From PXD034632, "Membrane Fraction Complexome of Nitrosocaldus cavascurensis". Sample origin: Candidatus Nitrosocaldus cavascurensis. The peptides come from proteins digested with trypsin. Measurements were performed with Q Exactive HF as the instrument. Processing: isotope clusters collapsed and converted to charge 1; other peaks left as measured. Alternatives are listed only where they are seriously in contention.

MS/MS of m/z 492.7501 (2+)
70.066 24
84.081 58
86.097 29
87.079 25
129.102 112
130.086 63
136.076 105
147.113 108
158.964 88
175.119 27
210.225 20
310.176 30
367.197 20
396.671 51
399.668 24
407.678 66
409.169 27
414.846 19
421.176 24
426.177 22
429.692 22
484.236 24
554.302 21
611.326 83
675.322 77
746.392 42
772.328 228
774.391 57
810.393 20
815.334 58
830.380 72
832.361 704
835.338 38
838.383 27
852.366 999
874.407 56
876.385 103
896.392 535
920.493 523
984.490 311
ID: RM(ox)NSLGYK
Confidence: 0.90
Molecular formula: C41H69N13O13S
Calculated monoisotopic mass: 983.4859 Da
Precursor error: -0.2 ppm
Cleavages seen: 3 of 7
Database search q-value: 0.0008
From protein: DNA/RNA-binding protein Alba (albA, A0A2K5ART5)
Location: 63-70
Organism: Candidatus Nitrosocaldus
Observed mass: 983.486 Da
Residues the ladder does not order: R1-L5
Peak assignments:
84.08,imm. K-NH3
86.10,imm. L/I
129.10,y(1)-H2O
130.09,y(1)-NH3
136.08,imm. Y
147.11,y(1)
310.18,y(2)
367.20,y(3)
484.24,parent-NH3^2
554.30,b(5)-CH4SO
611.33,b(6)-CH4SO
675.32,b(6)
774.39,b(7)-CH4SO
810.39,a(7)
838.38,b(7)
984.49,parent